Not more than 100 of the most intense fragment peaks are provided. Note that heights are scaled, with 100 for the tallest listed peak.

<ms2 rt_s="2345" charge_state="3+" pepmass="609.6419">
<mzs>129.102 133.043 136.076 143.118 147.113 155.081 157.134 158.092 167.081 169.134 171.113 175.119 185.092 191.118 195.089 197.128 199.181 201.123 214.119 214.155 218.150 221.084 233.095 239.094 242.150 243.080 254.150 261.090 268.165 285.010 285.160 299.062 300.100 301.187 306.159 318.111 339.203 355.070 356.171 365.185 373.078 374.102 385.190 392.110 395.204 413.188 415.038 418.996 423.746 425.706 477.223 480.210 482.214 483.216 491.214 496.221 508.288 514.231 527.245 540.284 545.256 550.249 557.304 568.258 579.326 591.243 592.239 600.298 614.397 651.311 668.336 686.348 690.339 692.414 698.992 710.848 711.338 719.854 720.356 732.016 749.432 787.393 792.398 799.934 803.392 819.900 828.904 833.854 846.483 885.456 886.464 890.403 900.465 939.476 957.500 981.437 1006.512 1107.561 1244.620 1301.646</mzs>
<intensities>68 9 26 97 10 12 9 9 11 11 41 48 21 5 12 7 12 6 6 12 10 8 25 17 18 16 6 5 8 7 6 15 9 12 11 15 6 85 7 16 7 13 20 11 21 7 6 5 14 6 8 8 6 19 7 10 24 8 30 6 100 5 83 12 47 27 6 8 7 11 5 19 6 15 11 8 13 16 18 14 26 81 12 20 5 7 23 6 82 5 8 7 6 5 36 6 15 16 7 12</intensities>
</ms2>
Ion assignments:
ion	m/z
y1	175.119
y3	395.204
y4	508.288
y5	579.326
y6	692.414
y7	749.432
y8	846.483
y8++	423.746
y9	1006.512
y10	1107.561
y11	1244.620
y12	1301.646
y13++	719.854
y15++	828.904
b2	171.113
b3	242.150
b7	720.356
b9	981.437
b11++	568.258
y1-NH3	158.092
y13-H2O++	710.848
y13-NH3++	711.338
y15-H2O++	819.900
b8-H2O	803.392
b9-H2O++	482.214
b13-H2O++	651.311
a2	143.118
a3	214.155
int. PGL	268.165
int. PGLA	339.203
int. AFH	356.171
imm. C(cam)	133.043
imm. Y	136.076
Rank 1: AVAFHGHTC[Carbamidomethyl]PGLAIGYR [secure, 99%]
Chemical formula: C82H123N25O21S
Calculated monoisotopic mass: 1825.9046 Da
Precursor mass error: -0.4 ppm
Share of listed intensity explained: 38%
Bond coverage: 14 of 16

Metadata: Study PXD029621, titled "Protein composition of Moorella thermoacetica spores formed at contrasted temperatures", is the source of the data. The sample comes from Moorella thermoacetica ATCC 39073. Experimental condition: strain: ATCC 39073; material: spores; treatment: sporulation at 55 °C; medium: meat liver agar; extract: total spore protein extract. Proteins were proteolysed with trypsin. How were the spectra acquired? On Exactive Plus, using HCD.